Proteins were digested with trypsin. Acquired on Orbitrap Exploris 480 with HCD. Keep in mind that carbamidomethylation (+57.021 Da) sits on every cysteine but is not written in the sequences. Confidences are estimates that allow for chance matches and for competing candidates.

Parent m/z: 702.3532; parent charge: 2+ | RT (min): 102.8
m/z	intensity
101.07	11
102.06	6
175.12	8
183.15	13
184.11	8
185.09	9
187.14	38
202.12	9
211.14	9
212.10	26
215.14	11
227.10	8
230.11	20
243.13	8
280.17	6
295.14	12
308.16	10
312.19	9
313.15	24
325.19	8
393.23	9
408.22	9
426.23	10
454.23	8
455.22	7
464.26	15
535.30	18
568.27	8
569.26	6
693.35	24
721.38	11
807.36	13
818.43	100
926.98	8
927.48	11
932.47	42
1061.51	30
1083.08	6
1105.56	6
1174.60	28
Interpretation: QTLENPWAAFAR [99%]
Modifications: none
Monoisotopic mass: 1402.6993 Da
Intensity explained: 63%
Cleavages seen: 9 of 11
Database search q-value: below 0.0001
Observed mass: 1402.692 Da
Assigned peaks:
818.43: y7
932.47: y8
1061.51: y9
1174.60: y10
212.10: b2-18
693.35: prec-18^2
230.11: b2
535.30: y5
464.26: y4
721.38: y6
101.07: a1
202.12: a2
393.23: y3
175.12: y1
454.23: b4-18
325.19: b3-18
243.13: int. LE
568.27: b5-18
455.22: b4-17
102.06: imm(E)
Further peaks fit a co-eluting peptide: TIPNTIPITPELIASHGLKPDEYQR (4+, m/z 701.63): b2 215.14, b3 312.19, b4 426.23, y6 807.36, y9 1105.56